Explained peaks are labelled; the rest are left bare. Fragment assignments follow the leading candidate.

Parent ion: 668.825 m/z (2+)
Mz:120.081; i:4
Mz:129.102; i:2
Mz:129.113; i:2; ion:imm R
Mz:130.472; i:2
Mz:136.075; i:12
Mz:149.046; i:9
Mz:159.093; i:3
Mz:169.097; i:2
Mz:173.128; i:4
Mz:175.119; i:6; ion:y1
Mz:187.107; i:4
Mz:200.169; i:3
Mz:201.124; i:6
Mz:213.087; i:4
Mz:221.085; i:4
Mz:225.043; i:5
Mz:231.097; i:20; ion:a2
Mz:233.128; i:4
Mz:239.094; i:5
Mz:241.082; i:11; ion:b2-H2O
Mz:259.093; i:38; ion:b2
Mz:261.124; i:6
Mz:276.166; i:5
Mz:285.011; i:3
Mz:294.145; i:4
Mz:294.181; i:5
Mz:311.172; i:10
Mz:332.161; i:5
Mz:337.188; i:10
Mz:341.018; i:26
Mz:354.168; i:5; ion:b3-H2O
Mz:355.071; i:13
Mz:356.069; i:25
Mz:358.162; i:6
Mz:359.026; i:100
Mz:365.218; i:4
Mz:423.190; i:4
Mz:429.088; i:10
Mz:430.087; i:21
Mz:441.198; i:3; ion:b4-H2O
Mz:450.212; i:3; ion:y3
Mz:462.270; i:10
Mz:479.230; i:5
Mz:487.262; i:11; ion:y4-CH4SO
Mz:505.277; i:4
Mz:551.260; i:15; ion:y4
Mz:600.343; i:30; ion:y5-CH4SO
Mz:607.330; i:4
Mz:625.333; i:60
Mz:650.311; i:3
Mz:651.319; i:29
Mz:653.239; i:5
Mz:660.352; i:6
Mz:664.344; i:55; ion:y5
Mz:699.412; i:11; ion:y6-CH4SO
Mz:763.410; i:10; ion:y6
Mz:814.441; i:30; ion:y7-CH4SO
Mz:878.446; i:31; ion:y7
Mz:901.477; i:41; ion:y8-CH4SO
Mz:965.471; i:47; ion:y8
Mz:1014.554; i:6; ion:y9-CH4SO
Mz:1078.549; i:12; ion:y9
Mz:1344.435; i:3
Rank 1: EELSN[+0.9840]VLTQM[+15.9949]R
Confidence: 99%
Runners-up: none found
Molecular formula: C54H93N15O22S; Matched intensity: 46%; Bond coverage: 8 of 10; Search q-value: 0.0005; Precursor neutral mass: 1335.635 Da; Order not fixed by the main ion series: Q9-M10

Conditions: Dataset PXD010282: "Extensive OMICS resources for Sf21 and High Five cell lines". Species listed for the study: Spodoptera frugiperda and Trichoplusia ni. The protease here was trypsin. Processing: isotope clusters collapsed and converted to charge 1; other peaks left as measured.